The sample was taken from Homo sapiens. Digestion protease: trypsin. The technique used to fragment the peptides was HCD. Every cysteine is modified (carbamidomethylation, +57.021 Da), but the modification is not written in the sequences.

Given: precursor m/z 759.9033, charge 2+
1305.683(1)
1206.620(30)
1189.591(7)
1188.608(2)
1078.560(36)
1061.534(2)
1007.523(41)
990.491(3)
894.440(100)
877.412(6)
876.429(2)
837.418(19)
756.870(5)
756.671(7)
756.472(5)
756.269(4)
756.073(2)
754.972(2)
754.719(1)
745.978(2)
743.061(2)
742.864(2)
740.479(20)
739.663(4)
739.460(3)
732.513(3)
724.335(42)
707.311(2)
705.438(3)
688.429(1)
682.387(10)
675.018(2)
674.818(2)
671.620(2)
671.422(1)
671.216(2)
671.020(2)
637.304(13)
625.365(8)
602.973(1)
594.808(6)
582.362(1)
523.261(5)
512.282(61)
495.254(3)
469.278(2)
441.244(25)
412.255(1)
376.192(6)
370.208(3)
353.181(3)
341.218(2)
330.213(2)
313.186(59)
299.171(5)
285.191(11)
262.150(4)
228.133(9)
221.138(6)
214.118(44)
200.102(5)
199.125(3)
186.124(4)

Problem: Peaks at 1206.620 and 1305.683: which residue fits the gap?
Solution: The interval measures 99.063 and matches valine (V), residue mass 99.068.

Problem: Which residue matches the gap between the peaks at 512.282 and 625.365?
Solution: A residue mass of 113.084, that of leucine or isoleucine (L/I), matches the observed gap of 113.083.

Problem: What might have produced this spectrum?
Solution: [Carbamyl]-GLVQALGLSNFNSR 99%

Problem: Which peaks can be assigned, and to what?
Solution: 186.124 is a2, 200.102 is internal-QA, 214.118 is b2, 228.133 is internal-VQ, 262.150 is y2, 285.191 is a3, 299.171 is internal-VQA, 313.186 is b3, 341.218 is internal-LVQ, 370.208 is internal-QALG, 376.192 is y3, 412.255 is internal-LVQA, 441.244 is b4, 495.254 is b5-NH3, 512.282 is b5, 523.261 is y4, 594.808 is y11-H2O 2+, 625.365 is b6, 637.304 is y5, 682.387 is b7, 707.311 is y6-NH3, 724.335 is y6, 837.418 is y7, 876.429 is y8-H2O, 877.412 is y8-NH3, 894.440 is y8, 990.491 is y9-NH3, 1007.523 is y9, 1061.534 is y10-NH3, 1078.560 is y10, 1188.608 is y11-H2O, 1189.591 is y11-NH3, 1206.620 is y11, 1305.683 is y12